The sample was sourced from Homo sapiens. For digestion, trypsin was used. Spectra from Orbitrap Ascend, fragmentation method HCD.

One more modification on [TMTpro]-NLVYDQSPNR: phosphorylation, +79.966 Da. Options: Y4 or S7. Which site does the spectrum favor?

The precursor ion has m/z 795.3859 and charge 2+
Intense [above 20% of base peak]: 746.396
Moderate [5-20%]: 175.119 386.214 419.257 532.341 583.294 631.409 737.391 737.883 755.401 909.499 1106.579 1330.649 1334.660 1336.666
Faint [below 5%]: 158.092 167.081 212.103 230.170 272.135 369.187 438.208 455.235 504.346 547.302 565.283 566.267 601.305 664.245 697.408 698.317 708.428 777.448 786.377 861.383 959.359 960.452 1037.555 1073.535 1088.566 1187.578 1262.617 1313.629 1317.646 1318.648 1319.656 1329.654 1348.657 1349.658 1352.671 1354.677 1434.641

Ion(s) b5 at 909.499 and b6 at 1037.555: match for S7, no match for Y4. S7 is the site: [TMTpro]-NLVYDQS[Phospho]PNR.

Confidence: confident, 99%
Fragment matches: precursor-H3PO4++ at 746.396 | y3 at 386.214 | y5-H3PO4 at 583.294 | b5 at 909.499 | b7-H3PO4 at 1106.579 | b3 at 631.409 | y1 at 175.119 | b1 at 419.257 | b2 at 532.341 | y7-H3PO4 at 861.383 | y3-NH3 at 369.187 | y8-H3PO4 at 960.452 | b6 at 1037.555 | y9-H3PO4 at 1073.535 | y6-H3PO4 at 698.317 | precursor-H2O++ at 786.377 | a2 at 504.346 | b4-NH3 at 777.448 | y5-NH3 at 664.245 | int(PN) at 212.103 | y4-H3PO4 at 455.235 | y1-NH3 at 158.092 | y7 at 959.359 | y2-NH3 at 272.135